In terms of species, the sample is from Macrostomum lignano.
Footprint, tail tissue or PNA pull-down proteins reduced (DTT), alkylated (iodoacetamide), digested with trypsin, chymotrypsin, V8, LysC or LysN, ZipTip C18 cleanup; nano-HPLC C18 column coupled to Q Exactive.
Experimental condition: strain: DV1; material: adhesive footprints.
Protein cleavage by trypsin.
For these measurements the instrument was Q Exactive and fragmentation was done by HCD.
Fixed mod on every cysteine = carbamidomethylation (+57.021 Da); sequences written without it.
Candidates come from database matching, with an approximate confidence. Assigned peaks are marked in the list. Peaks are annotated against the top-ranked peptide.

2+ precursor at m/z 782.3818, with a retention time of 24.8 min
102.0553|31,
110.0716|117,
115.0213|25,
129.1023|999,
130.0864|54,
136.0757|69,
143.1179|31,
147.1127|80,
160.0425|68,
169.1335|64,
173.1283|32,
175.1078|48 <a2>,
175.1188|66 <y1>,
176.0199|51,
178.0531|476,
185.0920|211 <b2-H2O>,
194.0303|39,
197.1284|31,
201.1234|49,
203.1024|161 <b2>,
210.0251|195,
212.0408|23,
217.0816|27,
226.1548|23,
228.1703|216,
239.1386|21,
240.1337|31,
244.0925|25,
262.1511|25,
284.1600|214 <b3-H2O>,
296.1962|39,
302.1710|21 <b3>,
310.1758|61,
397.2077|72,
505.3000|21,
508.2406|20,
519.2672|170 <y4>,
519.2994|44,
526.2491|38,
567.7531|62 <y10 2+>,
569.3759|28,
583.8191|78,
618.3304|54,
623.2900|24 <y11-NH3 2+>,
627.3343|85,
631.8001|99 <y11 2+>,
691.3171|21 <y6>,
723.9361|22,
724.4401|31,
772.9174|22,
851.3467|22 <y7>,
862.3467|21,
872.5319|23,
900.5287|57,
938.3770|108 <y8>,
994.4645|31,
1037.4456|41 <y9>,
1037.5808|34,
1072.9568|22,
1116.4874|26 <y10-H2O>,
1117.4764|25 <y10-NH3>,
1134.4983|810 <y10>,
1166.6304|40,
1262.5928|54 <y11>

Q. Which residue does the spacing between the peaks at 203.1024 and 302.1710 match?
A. Peak-to-peak difference 99.0686; matches valine (V), residue mass 99.0684.

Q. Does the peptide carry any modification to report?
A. The answer is no.

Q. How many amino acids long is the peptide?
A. The peptide has 14 residues.

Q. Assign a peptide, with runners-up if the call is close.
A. TTVKPVSCGDGTWR (99%)

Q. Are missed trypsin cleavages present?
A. Missed cleavages: none.

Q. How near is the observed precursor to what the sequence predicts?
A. Against the calculated m/z of 782.3828, the error is -1.3 ppm.

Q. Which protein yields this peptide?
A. GON domain-containing protein (A0A1I8G1P9), residues 2603 to 2616; the same sequence is also encoded elsewhere (other genes: 1).